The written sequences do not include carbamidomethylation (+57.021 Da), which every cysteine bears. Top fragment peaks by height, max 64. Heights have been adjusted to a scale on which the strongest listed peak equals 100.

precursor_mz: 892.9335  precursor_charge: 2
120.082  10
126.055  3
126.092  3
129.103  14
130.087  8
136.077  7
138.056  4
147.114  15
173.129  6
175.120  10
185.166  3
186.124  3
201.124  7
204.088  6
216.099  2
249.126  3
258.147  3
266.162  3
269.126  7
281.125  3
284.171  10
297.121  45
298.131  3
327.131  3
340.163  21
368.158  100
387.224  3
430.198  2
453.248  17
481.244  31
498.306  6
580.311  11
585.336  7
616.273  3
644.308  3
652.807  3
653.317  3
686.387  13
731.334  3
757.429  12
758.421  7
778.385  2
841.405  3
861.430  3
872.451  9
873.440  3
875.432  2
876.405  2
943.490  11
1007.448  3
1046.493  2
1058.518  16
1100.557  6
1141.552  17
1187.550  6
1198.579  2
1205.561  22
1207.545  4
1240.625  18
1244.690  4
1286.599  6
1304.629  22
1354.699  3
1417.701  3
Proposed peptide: [Gln->pyro-Glu]-QAGGAIVM[Oxidation]DADATSTLHK [0.99]
Precursor error: +6.4 ppm
Intensity explained: 77%
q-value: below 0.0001
Observed mass: 1783.852 Da
Explained peaks: 129.103 -> y1-H2O, 130.087 -> y1-NH3, 147.114 -> y1, 266.162 -> y2-H2O, 269.126 -> a4, 284.171 -> y2, 297.121 -> b4, 340.163 -> a5, 368.158 -> b5, 453.248 -> a6, 481.244 -> b6, 498.306 -> y4, 580.311 -> b7, 585.336 -> y5, 644.308 -> y12-NH3 2+, 652.807 -> y12 2+, 686.387 -> y6, 757.429 -> y7, 872.451 -> y8, 943.490 -> y9, 1058.518 -> y10, 1141.552 -> y11-CH4SO, 1187.550 -> y11-H2O, 1205.561 -> y11, 1240.625 -> y12-CH4SO, 1286.599 -> y12-H2O, 1304.629 -> y12, 1417.701 -> y13

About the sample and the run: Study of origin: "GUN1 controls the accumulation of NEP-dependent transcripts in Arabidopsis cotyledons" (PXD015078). The origin of the sample is Arabidopsis thaliana. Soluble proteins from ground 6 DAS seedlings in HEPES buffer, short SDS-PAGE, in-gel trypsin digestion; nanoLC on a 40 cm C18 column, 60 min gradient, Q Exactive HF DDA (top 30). Experimental condition: strain: Col-0; genotype: wild type; material: seedlings (cotyledons); treatment: lincomycin; time: 6 days after sowing; extract: soluble protein fraction. Protease: trypsin.